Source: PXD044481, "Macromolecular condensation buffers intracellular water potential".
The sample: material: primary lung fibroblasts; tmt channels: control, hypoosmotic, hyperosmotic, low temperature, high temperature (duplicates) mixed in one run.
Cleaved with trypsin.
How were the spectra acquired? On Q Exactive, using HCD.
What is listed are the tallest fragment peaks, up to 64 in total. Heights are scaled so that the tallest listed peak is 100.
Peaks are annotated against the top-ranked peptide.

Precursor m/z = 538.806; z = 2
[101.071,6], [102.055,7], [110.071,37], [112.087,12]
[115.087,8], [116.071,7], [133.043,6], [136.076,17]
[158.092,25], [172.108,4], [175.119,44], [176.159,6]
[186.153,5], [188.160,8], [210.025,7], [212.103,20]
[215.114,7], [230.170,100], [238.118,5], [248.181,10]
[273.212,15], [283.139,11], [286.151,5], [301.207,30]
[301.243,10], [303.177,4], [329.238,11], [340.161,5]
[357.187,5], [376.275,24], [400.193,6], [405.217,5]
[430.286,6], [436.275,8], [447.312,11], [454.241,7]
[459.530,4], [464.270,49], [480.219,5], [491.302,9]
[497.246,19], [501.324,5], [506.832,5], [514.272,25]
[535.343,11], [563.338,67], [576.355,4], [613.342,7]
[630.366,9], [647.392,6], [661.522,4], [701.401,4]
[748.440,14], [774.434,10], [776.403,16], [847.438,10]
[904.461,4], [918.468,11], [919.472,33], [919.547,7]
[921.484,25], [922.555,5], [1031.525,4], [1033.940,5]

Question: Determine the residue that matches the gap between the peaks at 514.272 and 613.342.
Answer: Gap of 99.070 observed, consistent with residue mass 99.068 for valine (V).

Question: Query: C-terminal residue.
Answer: Arginine (R)

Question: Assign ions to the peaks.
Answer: 175.119 [y1] | 303.177 [y3] | 514.272 [y5] | 613.342 [y6] | 776.403 [y7] | 301.207 [b1] | 464.270 [b2] | 563.338 [b3] | 774.434 [b5] | 158.092 [y1-NH3] | 215.114 [y2-NH3] | 286.151 [y3-NH3] | 400.193 [y4-NH3] | 497.246 [y5-NH3] | 273.212 [a1] | 436.275 [a2] | 535.343 [a3] | 212.103 [internal PN] | 283.139 [internal PNA] | 340.161 [internal PNAG] | 112.087 [imm. R-NH3] | 136.076 [imm. Y] | 230.170 [cleaved tag]

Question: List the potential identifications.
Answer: [TMT6plex]-AYVPNAGR 0.98